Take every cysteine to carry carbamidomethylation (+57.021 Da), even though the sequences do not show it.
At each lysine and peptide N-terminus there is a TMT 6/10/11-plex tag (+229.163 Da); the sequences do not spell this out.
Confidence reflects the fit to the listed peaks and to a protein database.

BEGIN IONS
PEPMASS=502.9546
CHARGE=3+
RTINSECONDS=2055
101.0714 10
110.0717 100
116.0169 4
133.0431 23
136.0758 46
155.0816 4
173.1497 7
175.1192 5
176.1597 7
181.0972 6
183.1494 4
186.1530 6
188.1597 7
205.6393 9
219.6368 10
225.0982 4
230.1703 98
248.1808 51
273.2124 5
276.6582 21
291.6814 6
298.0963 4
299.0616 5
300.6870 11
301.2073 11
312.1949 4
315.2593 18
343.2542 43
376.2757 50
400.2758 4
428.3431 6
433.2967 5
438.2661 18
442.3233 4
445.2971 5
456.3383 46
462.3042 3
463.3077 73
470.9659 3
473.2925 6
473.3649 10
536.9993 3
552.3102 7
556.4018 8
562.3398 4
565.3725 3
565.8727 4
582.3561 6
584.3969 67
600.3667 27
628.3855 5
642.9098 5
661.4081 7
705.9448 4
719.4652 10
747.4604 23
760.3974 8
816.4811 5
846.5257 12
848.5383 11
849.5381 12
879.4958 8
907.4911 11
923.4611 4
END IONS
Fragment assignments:
ion	m/z
imm. Q	101.07
imm. H	110.07
imm. C(cam)	133.04
imm. Y	136.08
int. HS	225.10
intact tag	230.17
y3-H2O²⁺	291.68
int. CH	298.10
y3²⁺	300.69
a1	315.26
b1	343.25
y1	376.28
a2	428.34
y2-H2O	445.30
b2	456.34
y2	463.31
a3	556.40
y3-H2O	582.36
b3	584.40
y3	600.37
a4	719.47
b4	747.46
y4	760.40
a5	879.50
b5	907.49
y5	923.46
Ranked matches:
  LIQYCHSK 99%
PTMs: only the fixed ones
Formula: C62[13C]8H113N15[15N]2O17S
Theoretical neutral mass: 1505.8430 Da
Explained intensity: 70%
Residues the ladder does not order: none

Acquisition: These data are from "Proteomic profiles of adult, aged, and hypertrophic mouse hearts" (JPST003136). Origin (species): Mus musculus. Experimental condition: strain: C57BL/6J; material: heart left ventricle. The peptides result from digestion with trypsin. Acquired on Q Exactive with HCD.